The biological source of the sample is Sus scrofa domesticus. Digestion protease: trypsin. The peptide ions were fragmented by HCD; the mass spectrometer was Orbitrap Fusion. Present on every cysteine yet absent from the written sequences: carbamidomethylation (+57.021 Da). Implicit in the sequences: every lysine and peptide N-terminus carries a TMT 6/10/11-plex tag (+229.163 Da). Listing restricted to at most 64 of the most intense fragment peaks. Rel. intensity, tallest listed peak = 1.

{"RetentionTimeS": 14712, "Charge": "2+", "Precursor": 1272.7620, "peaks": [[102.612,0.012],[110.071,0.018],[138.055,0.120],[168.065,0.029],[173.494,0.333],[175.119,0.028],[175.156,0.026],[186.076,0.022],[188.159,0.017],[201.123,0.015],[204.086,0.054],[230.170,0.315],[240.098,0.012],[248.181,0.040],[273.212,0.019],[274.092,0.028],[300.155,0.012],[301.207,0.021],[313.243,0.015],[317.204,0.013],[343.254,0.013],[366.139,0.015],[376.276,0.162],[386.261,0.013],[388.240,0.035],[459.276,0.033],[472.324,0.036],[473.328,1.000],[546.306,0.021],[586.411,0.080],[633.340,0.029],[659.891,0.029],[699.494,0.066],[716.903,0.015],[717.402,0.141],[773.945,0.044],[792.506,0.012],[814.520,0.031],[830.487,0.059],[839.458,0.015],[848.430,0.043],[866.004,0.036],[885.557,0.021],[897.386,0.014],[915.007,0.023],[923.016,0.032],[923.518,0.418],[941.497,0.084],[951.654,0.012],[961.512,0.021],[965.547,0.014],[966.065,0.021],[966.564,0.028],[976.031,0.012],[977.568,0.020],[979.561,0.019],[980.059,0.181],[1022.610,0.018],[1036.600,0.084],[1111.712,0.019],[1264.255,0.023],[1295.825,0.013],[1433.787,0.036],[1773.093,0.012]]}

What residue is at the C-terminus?
Lysine, K.

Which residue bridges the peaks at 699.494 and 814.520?
Observed difference: 115.026. Matching residue: aspartate (D). Residue mass: 115.027.

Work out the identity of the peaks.
230.17 whole tag
273.21 a1+
300.16 internal LAD
301.21 b1+
376.28 y1+
388.24 b2+
459.28 b3+
473.33 y2+
546.31 b4+
586.41 y3+
633.34 b5+
659.89 b9++
699.49 y4+
717.40 b10++
773.95 b11++
792.51 y10++
814.52 y5+
830.49 b12++
848.43 b7+
866.00 b13++
885.56 y6+
915.01 b14-NH3++
923.52 b14++
961.51 b8+
980.06 b15++
1036.60 b16++
1264.26 prec-NH3++
1433.79 b10+

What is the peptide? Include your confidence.
ASASSTNLKDILADLIPK - 0.99

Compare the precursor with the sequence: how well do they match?
Theory gives m/z 1272.7644; the error is then -1.9 ppm.

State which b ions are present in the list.
b1, b2, b3, b4, b5, b7, b8, b9, b10, b11, b12, b13, b14, b15 and b16.

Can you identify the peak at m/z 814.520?
Ion: y5+. m/z: 814.520. Corresponds to the last 5 residues (DLIPK), charge 1+.

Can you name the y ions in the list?
y1, y2, y3, y4, y5, y6 and y10.